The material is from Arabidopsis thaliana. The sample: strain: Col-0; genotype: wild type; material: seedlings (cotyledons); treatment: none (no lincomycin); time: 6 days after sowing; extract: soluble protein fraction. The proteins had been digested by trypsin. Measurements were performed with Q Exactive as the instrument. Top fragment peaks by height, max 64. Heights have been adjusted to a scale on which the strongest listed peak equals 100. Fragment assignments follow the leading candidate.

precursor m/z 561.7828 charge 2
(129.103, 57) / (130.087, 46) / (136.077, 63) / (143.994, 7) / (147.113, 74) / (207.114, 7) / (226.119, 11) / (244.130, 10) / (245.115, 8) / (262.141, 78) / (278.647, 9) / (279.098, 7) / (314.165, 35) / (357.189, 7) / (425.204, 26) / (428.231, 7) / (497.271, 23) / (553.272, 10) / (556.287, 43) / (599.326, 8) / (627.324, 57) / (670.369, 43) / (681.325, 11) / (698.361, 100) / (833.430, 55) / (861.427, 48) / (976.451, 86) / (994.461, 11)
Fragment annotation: {"147.113": "y1 +K", "262.141": "y2 +D", "425.204": "y3 +Y", "357.189": "b3 +RAE", "428.231": "b4 +A", "556.287": "b5 +Q", "278.647": "b5++", "627.324": "b6 +A", "314.165": "b6++", "698.361": "b7 +A", "861.427": "b8 +Y", "976.451": "b9 +D", "129.103": "y1-H2O", "130.087": "y1-NH3", "244.130": "y2-H2O", "245.115": "y2-NH3", "599.326": "a6", "670.369": "a7", "833.430": "a8", "553.272": "parent-NH3++", "279.098": "internal-YD", "136.077": "immonium Y"}
Candidate sequences: {"RAEAQAAYDK": "99%"}
Monoisotopic mass: 1121.5465 Da; Mass error: +4.0 ppm; Backbone bonds with an ion: 7 of 9; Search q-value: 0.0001; Order not fixed by the main ion series: R1-E3